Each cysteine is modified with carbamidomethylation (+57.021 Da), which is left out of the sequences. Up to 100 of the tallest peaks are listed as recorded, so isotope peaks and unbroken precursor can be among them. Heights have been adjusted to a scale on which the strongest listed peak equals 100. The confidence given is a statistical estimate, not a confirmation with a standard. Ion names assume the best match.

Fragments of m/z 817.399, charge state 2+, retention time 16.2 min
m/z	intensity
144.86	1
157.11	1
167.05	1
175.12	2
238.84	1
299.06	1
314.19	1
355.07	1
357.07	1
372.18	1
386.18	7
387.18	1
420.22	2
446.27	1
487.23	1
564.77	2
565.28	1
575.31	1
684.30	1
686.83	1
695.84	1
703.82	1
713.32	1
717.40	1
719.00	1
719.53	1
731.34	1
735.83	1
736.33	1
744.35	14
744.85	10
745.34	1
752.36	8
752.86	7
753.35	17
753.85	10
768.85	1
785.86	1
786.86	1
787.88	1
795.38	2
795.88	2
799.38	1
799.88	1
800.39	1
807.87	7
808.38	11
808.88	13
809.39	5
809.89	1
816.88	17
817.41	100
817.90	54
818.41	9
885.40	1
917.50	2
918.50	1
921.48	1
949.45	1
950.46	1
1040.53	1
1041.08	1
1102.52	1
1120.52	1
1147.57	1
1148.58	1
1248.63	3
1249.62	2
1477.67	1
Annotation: y8+ (921.48), y10+ (1147.57), y11+ (1248.63), b3+ (386.18), b4+ (487.23), b6+ (713.32), b8+ (885.40), b10++ (564.77), b12++ (686.83), b13++ (744.35), b13-NH3++ (735.83), precursor-NH3++ (808.88), b3+ isotope (387.18), b10++ isotope (565.28), b13-NH3++ isotope (736.33), b13++ isotope (744.85), precursor-NH3++ isotope (809.39), precursor-NH3++ 2nd isotope (809.89), y10+ isotope (1148.58), y11+ isotope (1249.62)
ID: RNDTPETASRPFDK
Confidence in the match: 99%
Other contenders: none close
Modified residues: none
Share of listed intensity explained: 19%
Bond coverage: 7 of 13
From protein: Beta-ketoacyl-ACP synthase II (fab, Q0RE11)
Species: Frankia alni

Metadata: Source organism: Frankia alni ACN14a. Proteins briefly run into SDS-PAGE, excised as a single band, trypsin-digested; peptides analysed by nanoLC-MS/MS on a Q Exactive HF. Sample conditions: strain: ACN14a. The digestion used trypsin.